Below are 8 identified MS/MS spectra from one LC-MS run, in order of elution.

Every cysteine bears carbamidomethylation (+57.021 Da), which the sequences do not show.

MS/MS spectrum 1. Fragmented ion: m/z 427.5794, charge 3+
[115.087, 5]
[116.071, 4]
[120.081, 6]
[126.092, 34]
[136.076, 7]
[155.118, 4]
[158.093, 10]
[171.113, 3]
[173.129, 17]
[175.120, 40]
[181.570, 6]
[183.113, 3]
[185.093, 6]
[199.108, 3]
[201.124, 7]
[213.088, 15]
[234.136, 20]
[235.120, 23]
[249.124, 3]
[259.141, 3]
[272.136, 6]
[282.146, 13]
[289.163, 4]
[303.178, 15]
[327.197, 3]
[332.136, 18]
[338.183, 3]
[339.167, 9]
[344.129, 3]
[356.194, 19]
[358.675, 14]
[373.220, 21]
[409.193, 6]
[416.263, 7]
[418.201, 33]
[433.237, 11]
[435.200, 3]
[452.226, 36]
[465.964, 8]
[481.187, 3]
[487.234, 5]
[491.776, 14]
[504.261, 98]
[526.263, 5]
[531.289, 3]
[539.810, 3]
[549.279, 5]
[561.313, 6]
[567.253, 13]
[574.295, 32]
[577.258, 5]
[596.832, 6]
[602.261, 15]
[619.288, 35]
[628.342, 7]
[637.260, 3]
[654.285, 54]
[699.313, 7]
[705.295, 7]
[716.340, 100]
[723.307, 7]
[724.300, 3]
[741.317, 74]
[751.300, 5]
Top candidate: AARPTRPDK[Acetyl]AR (fairly confident, 90%)
Calculated mass: 1279.7109 Da; Backbone bonds with an ion: 5 of 10; Neutral mass: 1279.716 Da; Order not shown by the fragments: A1-R3, P4-R6, K9-A10
What each peak is: 115.087 [a2] | 126.092 [immonium K(ac)-17] | 158.093 [y1-17] | 175.120 [y1] | 327.197 [b6(2+)] | 416.263 [y3] | 433.237 [b8(2+)] | 491.776 [y8(2+)] | 531.289 [y4] | 561.313 [y9-17(2+)] | 596.832 [y10-17(2+)] | 628.342 [y5]
Probably mixed in: HPDMPTR, charge 2, m/z 427.20; its peaks: 235.120 [b2] | 373.220 [y3] | 481.187 [b4] | 504.261 [y4] | 619.288 [y5] | 716.340 [y6]

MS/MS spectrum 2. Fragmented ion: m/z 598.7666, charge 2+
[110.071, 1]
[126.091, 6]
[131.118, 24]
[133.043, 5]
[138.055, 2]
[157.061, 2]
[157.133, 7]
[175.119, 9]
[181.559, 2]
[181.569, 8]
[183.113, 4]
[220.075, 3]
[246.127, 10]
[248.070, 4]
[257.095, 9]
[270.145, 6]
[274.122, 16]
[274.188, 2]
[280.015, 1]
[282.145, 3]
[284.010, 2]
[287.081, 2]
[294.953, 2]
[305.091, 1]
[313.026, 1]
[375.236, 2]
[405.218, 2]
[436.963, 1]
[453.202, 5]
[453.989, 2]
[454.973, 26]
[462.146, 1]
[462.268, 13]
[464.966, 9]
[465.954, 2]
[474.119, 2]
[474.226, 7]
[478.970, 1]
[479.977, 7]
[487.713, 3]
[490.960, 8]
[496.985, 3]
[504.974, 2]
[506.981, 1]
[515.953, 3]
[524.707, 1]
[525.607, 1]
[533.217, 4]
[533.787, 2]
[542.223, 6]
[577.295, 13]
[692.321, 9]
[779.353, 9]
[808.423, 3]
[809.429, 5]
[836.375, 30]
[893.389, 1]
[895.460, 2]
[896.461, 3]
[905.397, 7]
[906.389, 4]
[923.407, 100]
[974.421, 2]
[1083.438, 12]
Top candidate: LCSGSDDSTVR (confident, 99%)
Calculated mass: 1195.5139 Da; Backbone bonds with an ion: 10 of 10; Taxon: Saccharomyces cerevisiae; Neutral mass: 1195.519 Da; Order not shown by the fragments: none
What each peak is: 133.043 [immonium C(cam)] | 175.119 [y1] | 220.075 [internal-CS-28] | 246.127 [a2] | 248.070 [internal-CS] | 274.122 [b2] | 274.188 [y2] | 287.081 [internal-CSG-18] | 305.091 [internal-CSG] | 375.236 [y3] | 453.202 [y9-18(2+)] | 462.268 [y4] | 533.217 [y10-18(2+)] | 542.223 [y10(2+)] | 577.295 [y5] | 692.321 [y6] | 779.353 [y7] | 836.375 [y8] | 905.397 [y9-18] | 906.389 [y9-17] | 923.407 [y9] | 1083.438 [y10]

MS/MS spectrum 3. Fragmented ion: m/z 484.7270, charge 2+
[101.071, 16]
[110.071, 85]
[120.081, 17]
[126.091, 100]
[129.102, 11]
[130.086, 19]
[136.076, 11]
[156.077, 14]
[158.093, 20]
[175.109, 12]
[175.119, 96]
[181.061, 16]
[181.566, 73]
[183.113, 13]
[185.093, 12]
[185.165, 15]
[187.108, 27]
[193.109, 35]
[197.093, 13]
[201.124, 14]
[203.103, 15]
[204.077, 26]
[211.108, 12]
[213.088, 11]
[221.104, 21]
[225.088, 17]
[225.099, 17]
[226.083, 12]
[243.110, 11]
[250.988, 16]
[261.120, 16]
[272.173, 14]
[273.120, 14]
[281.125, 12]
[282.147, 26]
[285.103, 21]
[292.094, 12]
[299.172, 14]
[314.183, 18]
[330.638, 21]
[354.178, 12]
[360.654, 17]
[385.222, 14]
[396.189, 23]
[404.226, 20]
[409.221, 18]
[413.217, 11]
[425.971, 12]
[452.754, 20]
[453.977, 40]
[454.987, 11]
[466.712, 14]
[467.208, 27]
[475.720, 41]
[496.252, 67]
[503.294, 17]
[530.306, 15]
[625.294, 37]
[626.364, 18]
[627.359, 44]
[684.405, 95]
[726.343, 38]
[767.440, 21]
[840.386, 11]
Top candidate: QNTESSFR (confident, 99%)
Calculated mass: 967.4359 Da; Backbone bonds with an ion: 6 of 7; Taxon: Saccharomyces cerevisiae; Neutral mass: 967.439 Da; Order not shown by the fragments: S6-F7
What each peak is: 101.071 [a1] | 120.081 [immonium F] | 158.093 [y1-17] | 175.119 [y1] | 225.099 [b2-18] | 226.083 [b2-17] | 243.110 [b2] | 409.221 [y3] | 475.720 [parent-18(2+)] | 496.252 [y4] | 625.294 [y5] | 726.343 [y6] | 840.386 [y7]

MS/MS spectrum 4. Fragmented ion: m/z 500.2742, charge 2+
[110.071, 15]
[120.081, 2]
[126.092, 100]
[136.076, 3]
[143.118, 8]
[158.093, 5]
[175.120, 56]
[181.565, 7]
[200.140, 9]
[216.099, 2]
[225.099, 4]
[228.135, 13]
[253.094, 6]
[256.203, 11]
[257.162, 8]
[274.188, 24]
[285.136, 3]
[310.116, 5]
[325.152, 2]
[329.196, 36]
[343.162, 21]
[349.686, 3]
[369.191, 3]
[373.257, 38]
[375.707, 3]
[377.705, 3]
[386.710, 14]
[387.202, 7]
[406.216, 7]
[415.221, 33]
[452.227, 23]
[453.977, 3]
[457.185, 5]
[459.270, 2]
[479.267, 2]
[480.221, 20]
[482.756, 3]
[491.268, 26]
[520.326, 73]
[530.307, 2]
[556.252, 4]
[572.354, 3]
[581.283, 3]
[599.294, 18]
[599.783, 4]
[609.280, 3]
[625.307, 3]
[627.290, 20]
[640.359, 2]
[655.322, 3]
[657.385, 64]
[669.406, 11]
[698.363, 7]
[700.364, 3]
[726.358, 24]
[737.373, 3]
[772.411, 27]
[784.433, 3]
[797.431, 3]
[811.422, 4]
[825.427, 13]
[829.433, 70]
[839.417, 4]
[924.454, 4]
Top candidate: K[Acetyl]GDHFVVR (fairly confident, 90%) / [Acetyl]-KGDHFVVR (doubtful, 10%)
Calculated mass: 998.5298 Da; Backbone bonds with an ion: 7 of 7; Taxon: Saccharomyces cerevisiae; Neutral mass: 998.534 Da; Order not shown by the fragments: none
What each peak is for the leading candidate: 110.071 [immonium H] | 120.081 [immonium F] | 126.092 [immonium K(ac)-17] | 143.118 [a1] | 158.093 [y1-17] | 175.120 [y1] | 200.140 [a2] | 225.099 [internal-DH-28] | 228.135 [b2] | 253.094 [internal-DH] | 257.162 [y2-17] | 274.188 [y2] | 285.136 [internal-HF] | 310.116 [internal-GDH] | 325.152 [b3-18] | 329.196 [y5(2+)] | 343.162 [b3] | 373.257 [y3] | 377.705 [y6-18(2+)] | 386.710 [y6(2+)] | 406.216 [y7-18(2+)] | 415.221 [y7(2+)] | 452.227 [a4] | 457.185 [internal-GDHF] | 480.221 [b4] | 491.268 [parent-18(2+)] | 520.326 [y4] | 599.294 [a5] | 609.280 [b5-18] | 627.290 [b5] | 640.359 [y5-17] | 657.385 [y5] | 698.363 [a6] | 726.358 [b6] | 772.411 [y6] | 797.431 [a7] | 811.422 [y7-18] | 825.427 [b7] | 829.433 [y7]

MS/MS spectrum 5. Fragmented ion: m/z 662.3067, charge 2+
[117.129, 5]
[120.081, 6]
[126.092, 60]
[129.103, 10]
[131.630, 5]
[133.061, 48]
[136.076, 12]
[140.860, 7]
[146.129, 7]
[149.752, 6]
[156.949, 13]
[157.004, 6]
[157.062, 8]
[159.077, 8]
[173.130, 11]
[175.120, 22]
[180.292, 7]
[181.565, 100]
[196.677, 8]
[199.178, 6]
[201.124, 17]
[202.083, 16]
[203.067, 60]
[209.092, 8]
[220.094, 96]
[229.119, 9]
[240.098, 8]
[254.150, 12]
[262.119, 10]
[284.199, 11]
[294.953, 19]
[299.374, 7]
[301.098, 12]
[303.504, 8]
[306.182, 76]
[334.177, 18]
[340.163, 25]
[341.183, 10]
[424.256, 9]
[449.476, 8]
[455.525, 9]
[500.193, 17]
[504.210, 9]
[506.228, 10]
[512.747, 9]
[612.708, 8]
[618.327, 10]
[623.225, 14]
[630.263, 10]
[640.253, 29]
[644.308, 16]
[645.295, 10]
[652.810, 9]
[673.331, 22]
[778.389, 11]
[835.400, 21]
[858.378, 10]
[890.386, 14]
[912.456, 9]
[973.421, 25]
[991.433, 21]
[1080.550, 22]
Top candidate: K[Acetyl]YPNQCGTISN (confident, 98%)
Calculated mass: 1322.5925 Da; Backbone bonds with an ion: 6 of 10; Taxon: Saccharomyces cerevisiae; Neutral mass: 1322.599 Da; Order not shown by the fragments: K1-Y2, P3-Q5, C6-G7
What each peak is: 126.092 [immonium K(ac)-17] | 133.061 [y1] | 136.076 [immonium Y] | 202.083 [y2-18] | 203.067 [y2-17] | 220.094 [y2] | 306.182 [a2] | 334.177 [b2] | 340.163 [internal-PNQ] | 500.193 [internal-PNQC] | 673.331 [b5] | 890.386 [b7] | 973.421 [b8-18] | 991.433 [b8]

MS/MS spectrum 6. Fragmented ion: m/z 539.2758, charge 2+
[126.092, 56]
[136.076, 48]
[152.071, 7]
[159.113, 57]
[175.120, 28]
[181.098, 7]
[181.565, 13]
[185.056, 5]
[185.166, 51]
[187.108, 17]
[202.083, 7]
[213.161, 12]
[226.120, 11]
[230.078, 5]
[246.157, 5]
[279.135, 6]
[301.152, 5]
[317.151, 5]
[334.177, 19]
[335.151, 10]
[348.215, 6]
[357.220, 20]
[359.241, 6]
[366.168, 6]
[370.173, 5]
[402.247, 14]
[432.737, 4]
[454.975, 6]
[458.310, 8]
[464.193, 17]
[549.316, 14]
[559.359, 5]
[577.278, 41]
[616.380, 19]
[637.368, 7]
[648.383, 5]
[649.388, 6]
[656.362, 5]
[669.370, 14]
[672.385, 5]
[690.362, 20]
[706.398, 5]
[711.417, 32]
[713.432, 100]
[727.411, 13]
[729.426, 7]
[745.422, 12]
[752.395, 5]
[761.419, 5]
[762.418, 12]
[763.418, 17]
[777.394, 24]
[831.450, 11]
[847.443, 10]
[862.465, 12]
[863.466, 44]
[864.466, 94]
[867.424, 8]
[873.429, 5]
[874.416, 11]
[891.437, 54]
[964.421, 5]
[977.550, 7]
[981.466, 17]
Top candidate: SVNSLIECR (confident, 99%)
Calculated mass: 1076.5284 Da; Backbone bonds with an ion: 7 of 8; Taxon: Saccharomyces cerevisiae; Neutral mass: 1076.537 Da; Order not shown by the fragments: S1-V2
What each peak is: 159.113 [a2] | 175.120 [y1] | 187.108 [b2] | 301.152 [b3] | 335.151 [y2] | 370.173 [b4-18] | 464.193 [y3] | 577.278 [y4] | 690.362 [y5] | 777.394 [y6] | 873.429 [y7-18] | 874.416 [y7-17] | 891.437 [y7]

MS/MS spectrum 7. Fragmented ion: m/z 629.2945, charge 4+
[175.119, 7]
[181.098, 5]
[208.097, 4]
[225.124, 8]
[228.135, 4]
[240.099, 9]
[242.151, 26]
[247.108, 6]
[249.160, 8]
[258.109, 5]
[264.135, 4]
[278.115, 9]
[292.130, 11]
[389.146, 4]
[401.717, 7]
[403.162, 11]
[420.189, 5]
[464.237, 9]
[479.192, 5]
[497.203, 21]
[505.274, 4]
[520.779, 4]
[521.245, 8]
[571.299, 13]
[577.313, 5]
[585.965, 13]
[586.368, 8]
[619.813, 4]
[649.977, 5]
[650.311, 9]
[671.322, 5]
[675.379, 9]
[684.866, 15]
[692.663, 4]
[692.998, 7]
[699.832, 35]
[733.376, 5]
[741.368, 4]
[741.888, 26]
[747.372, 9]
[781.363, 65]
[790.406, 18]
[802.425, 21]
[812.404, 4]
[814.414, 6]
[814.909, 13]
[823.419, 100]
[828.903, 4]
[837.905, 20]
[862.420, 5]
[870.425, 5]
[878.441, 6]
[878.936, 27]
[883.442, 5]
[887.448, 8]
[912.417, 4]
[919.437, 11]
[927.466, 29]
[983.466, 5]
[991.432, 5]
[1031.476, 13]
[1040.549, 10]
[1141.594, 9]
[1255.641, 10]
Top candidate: EQYQQYIYGCIRPEDGHTTR (confident, 99%)
Calculated mass: 2513.1394 Da; Backbone bonds with an ion: 10 of 19; Taxon: Saccharomyces cerevisiae; Neutral mass: 2513.149 Da; Order not shown by the fragments: E1-Q2, Y3-Q4, C10-R12, P13-D15, G16-T19
What each peak is: 175.119 [y1] | 240.099 [b2-18] | 258.109 [b2] | 403.162 [b3-18] | 420.189 [internal-QYQ] | 521.245 [y13(3+)] | 571.299 [y5] | 671.322 [y11(2+)] | 699.832 [y12(2+)] | 781.363 [y13(2+)] | 828.903 [y14-18(2+)] | 837.905 [y14(2+)] | 912.417 [y8] | 919.437 [y15(2+)] | 983.466 [y16(2+)]

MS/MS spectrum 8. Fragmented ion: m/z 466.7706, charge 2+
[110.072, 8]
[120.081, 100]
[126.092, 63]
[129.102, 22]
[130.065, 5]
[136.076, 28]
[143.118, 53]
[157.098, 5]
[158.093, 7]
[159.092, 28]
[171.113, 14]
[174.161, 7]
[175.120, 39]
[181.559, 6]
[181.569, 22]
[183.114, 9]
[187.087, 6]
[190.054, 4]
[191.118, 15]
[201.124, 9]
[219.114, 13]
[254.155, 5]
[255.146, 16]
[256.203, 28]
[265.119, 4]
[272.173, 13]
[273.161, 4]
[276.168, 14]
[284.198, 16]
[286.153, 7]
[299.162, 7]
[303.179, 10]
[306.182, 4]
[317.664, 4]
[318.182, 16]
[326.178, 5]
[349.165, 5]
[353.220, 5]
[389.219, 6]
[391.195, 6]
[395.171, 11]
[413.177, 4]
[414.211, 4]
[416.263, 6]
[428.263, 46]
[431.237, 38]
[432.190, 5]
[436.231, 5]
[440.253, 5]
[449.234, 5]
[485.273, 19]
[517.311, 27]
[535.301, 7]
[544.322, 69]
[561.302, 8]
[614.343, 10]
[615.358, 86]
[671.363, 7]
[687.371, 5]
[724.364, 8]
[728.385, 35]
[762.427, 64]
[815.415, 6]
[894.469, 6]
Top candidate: GLFAIQQR (confident, 99%)
Calculated mass: 931.5240 Da; Backbone bonds with an ion: 6 of 7; Taxon: Saccharomyces cerevisiae; Neutral mass: 931.527 Da; Order not shown by the fragments: G1-L2
What each peak is: 120.081 [immonium F] | 143.118 [a2] | 158.093 [y1-17] | 171.113 [b2] | 175.120 [y1] | 191.118 [internal-FA-28] | 219.114 [internal-FA] | 286.153 [y2-17] | 303.179 [y2] | 318.182 [b3] | 389.219 [b4] | 414.211 [y3-17] | 431.237 [y3] | 544.322 [y4] | 615.358 [y5] | 762.427 [y6]

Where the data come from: Sample source (organism): Saccharomyces cerevisiae. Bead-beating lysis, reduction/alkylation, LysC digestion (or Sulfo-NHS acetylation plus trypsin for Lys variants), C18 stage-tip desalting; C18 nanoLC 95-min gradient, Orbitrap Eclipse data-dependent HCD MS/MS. Recorded for this sample: material: cells; medium: medium lacking leucine and uracil. The digestion used trypsin. Instrument = Orbitrap Eclipse; fragmentation = HCD.